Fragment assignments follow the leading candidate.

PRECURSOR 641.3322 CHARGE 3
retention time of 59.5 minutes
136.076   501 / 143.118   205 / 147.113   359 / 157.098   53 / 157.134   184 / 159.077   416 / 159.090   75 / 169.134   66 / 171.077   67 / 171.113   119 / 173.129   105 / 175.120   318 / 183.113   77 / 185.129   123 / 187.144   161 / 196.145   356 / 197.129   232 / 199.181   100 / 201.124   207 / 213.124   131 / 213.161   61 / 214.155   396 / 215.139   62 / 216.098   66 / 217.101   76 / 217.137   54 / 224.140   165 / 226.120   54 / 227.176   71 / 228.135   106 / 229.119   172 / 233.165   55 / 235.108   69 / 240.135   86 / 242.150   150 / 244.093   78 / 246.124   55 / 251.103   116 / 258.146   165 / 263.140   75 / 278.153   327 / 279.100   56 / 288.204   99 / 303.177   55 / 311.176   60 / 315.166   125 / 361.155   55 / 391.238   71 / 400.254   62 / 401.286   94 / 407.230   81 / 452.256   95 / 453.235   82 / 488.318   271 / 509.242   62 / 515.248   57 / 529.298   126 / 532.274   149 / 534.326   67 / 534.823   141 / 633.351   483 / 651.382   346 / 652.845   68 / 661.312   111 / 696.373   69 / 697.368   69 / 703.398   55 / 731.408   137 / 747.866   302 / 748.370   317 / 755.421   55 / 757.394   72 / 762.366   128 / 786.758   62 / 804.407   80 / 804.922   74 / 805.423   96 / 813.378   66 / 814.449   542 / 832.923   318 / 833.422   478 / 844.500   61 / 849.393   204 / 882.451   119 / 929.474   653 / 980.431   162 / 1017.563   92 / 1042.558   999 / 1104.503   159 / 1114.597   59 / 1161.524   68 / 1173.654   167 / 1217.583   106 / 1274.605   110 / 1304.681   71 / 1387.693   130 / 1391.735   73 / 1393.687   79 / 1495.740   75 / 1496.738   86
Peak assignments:
147.113 y1 +K
278.153 y2 +M
391.238 y3 +I
1017.563 y8
1173.654 y10 +GV
1304.681 y11 +M
652.845 y11^2+
1391.735 y12 +S
696.373 y12^2+
747.866 y13^2+ +C
804.407 y14^2+ +I
832.923 y15^2+ +G
882.451 y16^2+ +V
159.077 b2 +SA
258.146 b3 +V
315.166 b4 +G
240.135 b3-H2O
748.370 y13^2+ 13C
833.422 y15^2+ 13C
Putative peptide: SAVGICSMGVMRPELIMK
Reliability: confident
Mods: none | Elemental formula: C81H144N22O23S4 | Error: +4.7 ppm | Explained intensity: 24% | Bonds covered: 11 of 17 | Stretches of unproven order: S1-A2, G9-V10, M11-L15

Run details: Proteins were proteolysed with trypsin. The data were collected using HCD fragmentation.